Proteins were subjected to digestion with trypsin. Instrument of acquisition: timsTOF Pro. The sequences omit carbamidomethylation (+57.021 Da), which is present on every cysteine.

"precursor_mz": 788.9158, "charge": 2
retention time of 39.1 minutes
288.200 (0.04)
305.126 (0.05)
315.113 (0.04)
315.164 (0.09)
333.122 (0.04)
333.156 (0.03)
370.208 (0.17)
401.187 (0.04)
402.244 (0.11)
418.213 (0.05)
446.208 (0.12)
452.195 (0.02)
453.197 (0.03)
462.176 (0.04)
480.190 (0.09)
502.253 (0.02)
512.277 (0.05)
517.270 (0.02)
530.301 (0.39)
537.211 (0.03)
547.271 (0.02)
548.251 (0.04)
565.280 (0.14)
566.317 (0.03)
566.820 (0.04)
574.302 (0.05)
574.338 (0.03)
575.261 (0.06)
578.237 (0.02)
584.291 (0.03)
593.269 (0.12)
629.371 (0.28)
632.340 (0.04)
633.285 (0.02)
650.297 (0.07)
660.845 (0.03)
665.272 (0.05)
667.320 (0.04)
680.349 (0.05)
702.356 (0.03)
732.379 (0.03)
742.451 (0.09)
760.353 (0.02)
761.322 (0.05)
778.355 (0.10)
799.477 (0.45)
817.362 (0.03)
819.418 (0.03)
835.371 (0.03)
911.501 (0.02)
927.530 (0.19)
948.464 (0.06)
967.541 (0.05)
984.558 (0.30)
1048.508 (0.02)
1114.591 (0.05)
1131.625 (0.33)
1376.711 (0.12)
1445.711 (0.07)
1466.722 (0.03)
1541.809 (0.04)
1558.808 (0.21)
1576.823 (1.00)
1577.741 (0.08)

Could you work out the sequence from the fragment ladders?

The precursor at m/z 788.9158 with charge 2+ has a neutral mass of 1575.817 Da.

y series, C-terminal residue first, counted from water plus a proton (19.018):
y2 288.200: +269.182 = possibly L/I + R
y3 402.244: +114.044 = N
y4 530.301: +128.057 = Q
y5 629.371: +99.070 = V
y6 742.451: +113.080 = L/I
y7 799.477: +57.026 = G
y8 927.530: +128.053 = Q
y9 984.558: +57.028 = G
y10 1131.625: +147.067 = F
y? 1376.711: +245.086 = possibly M + N
MH+ exceeds the last y ion by 200.11, corresponding to possibly L/I + S, or T + V

b ions in order from the N-terminus, measured from a proton (1.007):
b? 315.164: +314.157 = possibly K + W, or Q + W
b? 446.208: +131.044 = M
b? 593.269: +147.061 = F
b? 650.297: +57.028 = G
b? 778.355: +128.058 = Q
b? 835.371: +57.016 = G
b? 948.464: +113.093 = L/I

Given the precursor mass, the b ion at 315.164 and the y ion at 1376.711 break bonds that are 114.04 apart: a mass that would fit N, or G + G

What the steps support is <200.11><114.04>MFGQGLVQN<269.182>; they leave the rest open. L = Leu or Ile.

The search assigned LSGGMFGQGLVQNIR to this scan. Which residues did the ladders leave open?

Gap 200.11 -> LS (200.116)
Gap 114.04 -> GG (114.043)
Gap 269.182 -> IR (269.185)
Calculated mass 1575.819 Da; observed 1575.817 Da.

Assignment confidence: 99%
Assignments: parent = 1576.823, y7 = 799.477, y4 = 530.301, y10 = 1131.625, y9 = 984.558, y5 = 629.371, y8 = 927.530, a6 = 565.280, b6 = 593.269, y13 = 1376.711, b5 = 446.208, y3 = 402.244, b8 = 778.355, b4 = 315.164, y6 = 742.451, b7 = 650.297, y14-H2O = 1445.711, b6-H2O = 575.261, b10 = 948.464, y9-NH3 = 967.541, a5 = 418.213, y10-NH3 = 1114.591, b8-NH3 = 761.322, y13-NH3++ = 680.349, internal SGGM = 333.122, y10++ 13C = 566.820, y2 = 288.200, internal FGQ = 333.156, y14++ = 732.379, y10++ = 566.317, b9-H2O = 817.362, b9 = 835.371, b8-H2O = 760.353